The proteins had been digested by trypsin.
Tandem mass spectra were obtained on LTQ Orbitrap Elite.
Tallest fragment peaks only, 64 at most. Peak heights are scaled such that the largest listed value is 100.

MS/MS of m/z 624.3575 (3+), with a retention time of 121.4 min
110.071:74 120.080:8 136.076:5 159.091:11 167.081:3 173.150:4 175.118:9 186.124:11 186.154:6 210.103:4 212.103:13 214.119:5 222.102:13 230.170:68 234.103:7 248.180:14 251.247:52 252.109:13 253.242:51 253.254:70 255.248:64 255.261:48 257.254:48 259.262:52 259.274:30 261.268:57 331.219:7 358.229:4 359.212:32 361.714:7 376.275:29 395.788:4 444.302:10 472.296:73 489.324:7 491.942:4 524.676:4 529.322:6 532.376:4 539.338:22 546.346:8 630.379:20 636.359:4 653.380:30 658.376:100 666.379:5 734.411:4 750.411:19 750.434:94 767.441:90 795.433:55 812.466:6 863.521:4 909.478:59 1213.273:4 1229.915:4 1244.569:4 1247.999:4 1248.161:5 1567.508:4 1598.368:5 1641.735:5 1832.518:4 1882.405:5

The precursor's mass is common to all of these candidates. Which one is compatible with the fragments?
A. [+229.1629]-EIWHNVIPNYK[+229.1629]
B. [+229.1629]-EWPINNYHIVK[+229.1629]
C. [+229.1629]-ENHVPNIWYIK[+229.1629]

[+229.1629]-EIWHNVIPNYK[+229.1629], choice A. Matched b and y ions: 10 for A, 2 for B and 2 for C.

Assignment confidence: very strong, 99%
Assigned peaks:
110.071,imm. H
136.076,imm. Y
159.091,imm. W
186.124,int NV-CO
212.103,int PN
214.119,int NV
230.170,cleaved tag
252.109,int HN
331.219,a1
359.212,b1
376.275,y1
444.302,a2
472.296,b2
539.338,y2
630.379,a3
636.359,y3-NH3
653.380,y3
658.376,b3
750.434,y4
767.441,a4
795.433,b4
863.521,y5
909.478,b5